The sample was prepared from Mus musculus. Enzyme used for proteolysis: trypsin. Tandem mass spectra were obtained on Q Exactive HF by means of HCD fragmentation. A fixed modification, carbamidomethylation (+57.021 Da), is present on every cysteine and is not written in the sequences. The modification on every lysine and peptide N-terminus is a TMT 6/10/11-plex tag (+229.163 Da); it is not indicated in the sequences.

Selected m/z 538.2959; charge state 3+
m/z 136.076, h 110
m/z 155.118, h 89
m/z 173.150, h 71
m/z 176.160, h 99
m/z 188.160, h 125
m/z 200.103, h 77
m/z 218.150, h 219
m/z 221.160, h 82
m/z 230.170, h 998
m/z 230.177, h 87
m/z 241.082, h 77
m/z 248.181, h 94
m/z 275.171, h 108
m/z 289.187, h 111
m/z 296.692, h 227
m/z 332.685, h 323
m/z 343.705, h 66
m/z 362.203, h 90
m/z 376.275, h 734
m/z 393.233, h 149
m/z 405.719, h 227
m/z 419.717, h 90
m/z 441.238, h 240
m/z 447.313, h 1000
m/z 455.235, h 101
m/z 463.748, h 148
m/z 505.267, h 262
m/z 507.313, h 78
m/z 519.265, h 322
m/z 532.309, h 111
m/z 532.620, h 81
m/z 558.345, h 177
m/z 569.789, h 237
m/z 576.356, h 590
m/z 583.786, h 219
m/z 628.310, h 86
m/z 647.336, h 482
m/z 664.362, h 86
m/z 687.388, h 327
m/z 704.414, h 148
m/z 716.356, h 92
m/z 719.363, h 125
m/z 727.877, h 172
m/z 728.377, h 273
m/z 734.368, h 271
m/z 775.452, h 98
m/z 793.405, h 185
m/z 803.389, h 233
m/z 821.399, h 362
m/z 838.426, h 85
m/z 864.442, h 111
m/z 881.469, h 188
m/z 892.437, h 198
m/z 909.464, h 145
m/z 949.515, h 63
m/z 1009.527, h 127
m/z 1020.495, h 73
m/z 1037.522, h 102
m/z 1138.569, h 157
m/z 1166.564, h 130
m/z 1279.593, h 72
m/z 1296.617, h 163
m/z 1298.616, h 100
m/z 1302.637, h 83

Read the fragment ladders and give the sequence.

The precursor, m/z 538.2959 with charge state 3+, has neutral mass 1611.866 Da.

Stepping through the y ions from the C-terminus, beginning from water plus a proton (19.018):
y1 376.275: +357.257 = K(+229.16)
y2 447.313: +71.038 = A
y3 576.356: +129.043 = E
y4 704.414: +128.058 = Q
y5 775.452: +71.038 = A
y7 949.515: +174.063 = possibly S + S
Step from the last y ion to MH+: 663.36 = an unresolved gap

The b ions, taken from the N-terminus, build up from a proton (1.007):
b1 393.233: +392.226 = Y with the terminal +229.16
b3 664.362: +271.129 = perhaps D + R (order unknown)
b5 838.426: +174.064 = possibly S + S
b6 909.464: +71.038 = A
b7 1037.522: +128.058 = Q
b8 1166.564: +129.042 = E
Mass difference, last b ion to MH+ minus H2O: 428.30 = perhaps A + K(+229.16) (order unknown)

These steps get as far as Y<271.129><174.064>AQEAK, leaving the gaps open.

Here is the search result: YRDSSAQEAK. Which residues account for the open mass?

271.129: RD, 271.128 by calculation
174.064: SS, 174.064 by calculation
Its calculated mass is 1611.862 Da, and the precursor gives 1611.866.

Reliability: 99%
Ions assigned:
  136.076 Y immonium
  200.103 internal AQ
  230.170 tag ion
  275.171 b2++
  332.685 b3++
  343.705 y4-H2O++
  376.275 y1
  393.233 b1
  419.717 b5++
  447.313 y2
  455.235 b6++
  519.265 b7++
  532.309 b2-NH3
  532.620 parent-NH3+++
  558.345 y3-H2O
  576.356 y3
  583.786 b8++
  647.336 b3-NH3
  664.362 b3
  687.388 y4-NH3
  704.414 y4
  734.368 b4-NH3
  775.452 y5
  821.399 b5-NH3
  838.426 b5
  881.469 a6
  892.437 b6-NH3
  909.464 b6
  949.515 y7
  1009.527 a7
  1020.495 b7-NH3
  1037.522 b7
  1138.569 a8
  1166.564 b8